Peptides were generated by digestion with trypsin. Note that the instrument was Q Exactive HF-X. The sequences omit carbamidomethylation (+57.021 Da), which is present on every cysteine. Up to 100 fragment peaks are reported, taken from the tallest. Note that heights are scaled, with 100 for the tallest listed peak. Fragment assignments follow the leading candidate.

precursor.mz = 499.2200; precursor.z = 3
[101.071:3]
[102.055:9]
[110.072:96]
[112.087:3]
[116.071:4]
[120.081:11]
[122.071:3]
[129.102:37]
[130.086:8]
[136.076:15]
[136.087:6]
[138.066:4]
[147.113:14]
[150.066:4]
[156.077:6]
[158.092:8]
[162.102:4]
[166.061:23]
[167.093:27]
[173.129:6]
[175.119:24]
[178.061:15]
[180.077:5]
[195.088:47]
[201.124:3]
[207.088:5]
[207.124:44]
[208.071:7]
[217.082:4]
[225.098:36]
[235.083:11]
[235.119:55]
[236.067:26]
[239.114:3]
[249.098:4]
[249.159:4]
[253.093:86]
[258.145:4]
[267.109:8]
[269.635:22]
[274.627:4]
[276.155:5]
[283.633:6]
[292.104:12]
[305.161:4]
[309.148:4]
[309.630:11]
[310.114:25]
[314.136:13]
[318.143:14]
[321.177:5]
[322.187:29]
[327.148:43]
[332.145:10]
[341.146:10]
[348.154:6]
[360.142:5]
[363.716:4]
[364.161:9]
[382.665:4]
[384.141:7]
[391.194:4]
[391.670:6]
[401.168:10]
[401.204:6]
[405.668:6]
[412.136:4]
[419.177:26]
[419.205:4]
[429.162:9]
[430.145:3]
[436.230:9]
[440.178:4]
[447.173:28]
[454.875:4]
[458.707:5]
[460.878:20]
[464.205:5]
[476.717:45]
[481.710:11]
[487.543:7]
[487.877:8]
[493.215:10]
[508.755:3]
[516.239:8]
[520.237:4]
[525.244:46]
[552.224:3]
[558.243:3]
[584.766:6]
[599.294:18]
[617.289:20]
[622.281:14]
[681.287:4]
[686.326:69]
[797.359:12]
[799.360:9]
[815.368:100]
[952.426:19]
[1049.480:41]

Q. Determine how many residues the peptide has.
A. It contains 12 residues.

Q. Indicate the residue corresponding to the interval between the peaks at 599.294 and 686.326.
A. Observed difference: 87.032. Matching residue: serine (S). Residue mass: 87.032.

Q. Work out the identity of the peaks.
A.
ion	m/z
y1	175.119
y2	322.187
y3	436.230
y4	599.294
y5	686.326
y6	815.368
y7	952.426
y7++	476.717
y8	1049.480
y8++	525.244
y10++	622.281
y11+++	460.878
b2	253.093
b3	310.114
b4	447.173
b6	681.287
b6++	341.146
b7++	405.668
y1-NH3	158.092
y2-NH3	305.161
y3-NH3	419.205
y6-H2O	797.359
y8-H2O++	516.239
y9-H2O++	584.766
b2-H2O	235.083
b3-H2O	292.104
b4-H2O	429.162
b8-H2O++	440.178
a2	225.098
a4	419.177
p-H2O+++	493.215
internal-HG-CO	167.093
internal-HG	195.088
internal-HP-CO	207.124
internal-ES	217.082
internal-HP	235.119
internal-HE-CO	239.114
internal-HE-H2O	249.098
internal-HE	267.109
internal-HGH	332.145
internal-PHE	364.161
immonium E	102.055
immonium H	110.072
immonium R-NH3	112.087
immonium F	120.081
immonium Y	136.076

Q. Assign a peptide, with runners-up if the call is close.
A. DHGHPHESYNFR
Estimated confidence: 0.99